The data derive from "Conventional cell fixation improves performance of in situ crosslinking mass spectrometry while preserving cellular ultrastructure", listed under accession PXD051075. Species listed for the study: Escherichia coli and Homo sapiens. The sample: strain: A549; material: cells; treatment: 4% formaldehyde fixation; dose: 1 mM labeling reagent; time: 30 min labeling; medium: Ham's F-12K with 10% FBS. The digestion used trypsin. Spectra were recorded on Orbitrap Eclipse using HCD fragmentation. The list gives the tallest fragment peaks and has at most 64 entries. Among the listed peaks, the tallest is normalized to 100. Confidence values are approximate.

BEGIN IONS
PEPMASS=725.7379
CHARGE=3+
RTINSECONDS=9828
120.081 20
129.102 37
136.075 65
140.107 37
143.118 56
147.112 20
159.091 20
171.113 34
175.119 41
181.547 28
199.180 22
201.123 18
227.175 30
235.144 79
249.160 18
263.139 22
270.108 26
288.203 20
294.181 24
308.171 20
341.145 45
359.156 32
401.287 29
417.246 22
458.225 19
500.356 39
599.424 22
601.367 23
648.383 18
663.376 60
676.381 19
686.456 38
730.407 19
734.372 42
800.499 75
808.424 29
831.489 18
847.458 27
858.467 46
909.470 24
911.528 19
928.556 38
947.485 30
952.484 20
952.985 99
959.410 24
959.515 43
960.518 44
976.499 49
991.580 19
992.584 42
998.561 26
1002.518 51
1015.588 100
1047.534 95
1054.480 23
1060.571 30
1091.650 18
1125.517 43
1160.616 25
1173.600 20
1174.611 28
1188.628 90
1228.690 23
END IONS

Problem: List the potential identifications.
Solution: KFESEILEAISQNSVVIIR
Chance of being right: 0.99

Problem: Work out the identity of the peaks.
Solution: imm F = 120.081; y1 = 175.119; y2 = 288.203; y3 = 401.287; y4 = 500.356; y5 = 599.424; y6 = 686.456; b6 = 734.372; y7 = 800.499; b7 = 847.458; y8-NH3 = 911.528; y8 = 928.556; b8 = 976.499; y9-NH3 = 998.561; y9 = 1015.588; b9 = 1047.534; b10 = 1160.616
Another precursor seems to contribute: GLVSSDELAKDVTGAEALLER, 3+, precursor 725.05. Ions: b2 = 171.113; y3 = 417.246; y5 = 601.367; y6 = 730.407; y8 = 858.467; y9 = 959.515